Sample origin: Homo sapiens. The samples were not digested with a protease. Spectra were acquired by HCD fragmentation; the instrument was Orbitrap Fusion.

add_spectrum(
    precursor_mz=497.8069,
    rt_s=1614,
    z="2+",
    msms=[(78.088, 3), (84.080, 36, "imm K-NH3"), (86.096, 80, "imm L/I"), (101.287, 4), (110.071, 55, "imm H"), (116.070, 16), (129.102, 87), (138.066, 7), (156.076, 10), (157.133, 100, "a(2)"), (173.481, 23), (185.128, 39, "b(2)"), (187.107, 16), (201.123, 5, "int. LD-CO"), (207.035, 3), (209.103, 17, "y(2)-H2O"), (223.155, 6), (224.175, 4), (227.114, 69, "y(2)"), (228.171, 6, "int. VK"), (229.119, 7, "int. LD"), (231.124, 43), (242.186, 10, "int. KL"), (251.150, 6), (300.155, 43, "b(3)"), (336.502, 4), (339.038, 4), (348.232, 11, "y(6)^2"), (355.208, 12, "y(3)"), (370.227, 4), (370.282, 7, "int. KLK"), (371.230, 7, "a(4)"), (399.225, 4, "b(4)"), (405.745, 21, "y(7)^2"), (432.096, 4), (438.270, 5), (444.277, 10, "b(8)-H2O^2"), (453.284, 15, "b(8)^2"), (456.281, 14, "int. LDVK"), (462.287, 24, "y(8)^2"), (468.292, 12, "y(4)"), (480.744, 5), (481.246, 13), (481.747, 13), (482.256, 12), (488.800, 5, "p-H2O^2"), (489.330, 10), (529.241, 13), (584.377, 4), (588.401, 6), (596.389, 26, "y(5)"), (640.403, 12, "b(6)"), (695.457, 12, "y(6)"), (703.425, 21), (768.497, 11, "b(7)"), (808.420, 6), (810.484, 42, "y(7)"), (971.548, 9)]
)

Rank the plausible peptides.
1) ALDVKLKHA 99%

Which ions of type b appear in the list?
b2, b3, b4, b6, b7 and b8.

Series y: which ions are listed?
y2, y3, y4, y5, y6, y7 and y8.

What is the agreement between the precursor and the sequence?
The theoretical m/z is 497.8058, which gives an error of +2.1 ppm.

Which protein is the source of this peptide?
Rac GTPase-activating protein 1 (RACGAP1, Q9H0H5), residues 67 to 75.